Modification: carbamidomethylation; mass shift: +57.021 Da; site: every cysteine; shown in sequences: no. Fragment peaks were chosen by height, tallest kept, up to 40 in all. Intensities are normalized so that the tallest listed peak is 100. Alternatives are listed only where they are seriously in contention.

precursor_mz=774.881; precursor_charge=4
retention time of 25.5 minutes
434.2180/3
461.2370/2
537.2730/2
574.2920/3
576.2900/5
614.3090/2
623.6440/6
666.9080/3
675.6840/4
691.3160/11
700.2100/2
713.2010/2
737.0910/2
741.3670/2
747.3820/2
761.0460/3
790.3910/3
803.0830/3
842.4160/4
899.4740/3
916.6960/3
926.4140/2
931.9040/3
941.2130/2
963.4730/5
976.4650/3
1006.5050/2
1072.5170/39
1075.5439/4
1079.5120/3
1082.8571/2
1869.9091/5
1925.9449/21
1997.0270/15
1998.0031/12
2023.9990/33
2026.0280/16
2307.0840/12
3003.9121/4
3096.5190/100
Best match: TSAGTRQPQFISRDWHGVPGQVDAAMAGR
Confidence: 0.90
Molecular formula: C132H206N44O41S; Explained intensity: 56%; Backbone bonds with an ion: 8 of 28; Source protein: Vitronectin (VTN, P04004); Position in protein: 325-353; Measured neutral mass: 3095.495 Da
Ions assigned: {"y4": 434.2180, "y6": 576.2900, "y7": 691.3160, "y8": 790.3910, "y11": 1072.5170, "b6": 574.2920, "b16+++": 623.6440, "b17": 1925.9449, "b17++": 963.4730, "b18+++": 675.6840, "p": 3096.5190}

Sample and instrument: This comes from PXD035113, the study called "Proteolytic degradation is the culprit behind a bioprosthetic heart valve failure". The specimen is from Homo sapiens. Peptides were generated by digestion with trypsin. What were the spectra measured on? maXis.